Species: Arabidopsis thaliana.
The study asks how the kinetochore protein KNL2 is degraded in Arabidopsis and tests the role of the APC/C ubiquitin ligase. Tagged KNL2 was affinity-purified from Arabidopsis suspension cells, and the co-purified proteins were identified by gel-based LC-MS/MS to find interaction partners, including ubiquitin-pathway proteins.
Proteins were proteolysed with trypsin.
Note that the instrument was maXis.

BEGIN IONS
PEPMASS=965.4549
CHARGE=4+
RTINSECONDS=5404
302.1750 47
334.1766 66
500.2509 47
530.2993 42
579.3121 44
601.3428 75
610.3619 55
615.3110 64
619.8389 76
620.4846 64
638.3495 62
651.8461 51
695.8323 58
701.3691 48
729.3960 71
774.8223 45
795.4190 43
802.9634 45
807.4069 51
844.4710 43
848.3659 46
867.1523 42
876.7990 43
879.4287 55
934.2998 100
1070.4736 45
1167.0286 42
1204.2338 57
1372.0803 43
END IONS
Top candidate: YVAPAVQIMQGAAQVC[Carbamidomethyl]AQMDTLDEELM[Oxidation]DYANQLR - 30%; alternatively YVAPAVQIMQGAAQVC[Carbamidomethyl]AQM[Oxidation]DTLDEELMDYANQLR - 15%; alternatively YVAPAVQIM[Oxidation]QGAAQVC[Carbamidomethyl]AQMDTLDEELMDYANQLR - 15%
The site of the modification is ambiguous.
Peak annotations, assuming the first: 334.1766 = b3, 530.2993 = y4, 601.3428 = b6, 729.3960 = b7, 879.4287 = y7